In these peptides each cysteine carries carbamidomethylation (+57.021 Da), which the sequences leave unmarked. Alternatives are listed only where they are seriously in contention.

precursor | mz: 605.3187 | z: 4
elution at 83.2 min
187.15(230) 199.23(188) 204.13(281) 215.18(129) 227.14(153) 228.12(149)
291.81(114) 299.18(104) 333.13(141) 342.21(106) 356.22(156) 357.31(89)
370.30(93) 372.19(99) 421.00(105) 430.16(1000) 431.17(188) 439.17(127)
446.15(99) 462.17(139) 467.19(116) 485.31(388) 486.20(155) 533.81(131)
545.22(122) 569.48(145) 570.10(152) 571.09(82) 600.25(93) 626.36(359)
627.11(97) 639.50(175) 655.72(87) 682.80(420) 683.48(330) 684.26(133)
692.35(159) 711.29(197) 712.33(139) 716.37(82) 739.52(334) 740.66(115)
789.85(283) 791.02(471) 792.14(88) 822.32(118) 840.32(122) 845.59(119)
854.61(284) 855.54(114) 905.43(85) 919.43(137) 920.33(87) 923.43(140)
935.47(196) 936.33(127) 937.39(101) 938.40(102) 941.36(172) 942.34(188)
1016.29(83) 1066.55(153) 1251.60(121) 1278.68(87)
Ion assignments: 204.13 (y2 +GK), 333.13 (y3 +E), 430.16 (y4 +P), 545.22 (y5 +D), 692.35 (y6 +F), 919.43 (y8 +KV), 1066.55 (y9 +F), 533.81 (y9^2), 569.48 (y10^2 +A), 1251.60 (y11 +N), 626.36 (y11^2), 682.80 (y12^2 +L), 739.52 (y13^2 +I), 789.85 (y14^2 +T), 854.61 (y15^2 +E), 299.18 (b3 +LKG), 370.30 (b4 +A), 485.31 (b5 +D), 291.81 (b6^2 +P), 711.29 (b7 +E), 356.22 (b7^2), 840.32 (b8 +E), 941.36 (b9 +T), 845.59 (y15-H2O^2), 467.19 (b5-H2O), 822.32 (b8-H2O), 923.43 (b9-H2O), 342.21 (a4), 431.17 (y4 iso1), 486.20 (b5 iso1), 920.33 (y8 iso1)
Peptide call: LKGADPEETILNAFKVFDPEGK - 0.99
Share of listed intensity explained: 58%
Bond coverage: 17 of 21
Neutral mass: 2417.246 Da
Order not shown by the fragments: L1-G3, K15-V16, G21-K22

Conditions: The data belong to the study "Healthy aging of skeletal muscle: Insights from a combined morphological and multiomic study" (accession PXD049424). This sample is of Homo sapiens origin. Recorded for this sample: material: skeletal muscle biopsy; clinical group: healthy (no neuromuscular disorder); extract: whole tissue protein lysate, tryptic digest. The protein sample was treated with trypsin for digestion. The fragmentation method was HCD, and the measurements were made on Orbitrap Fusion Lumos. MS2 resolution: low (0.5 m/z tolerance).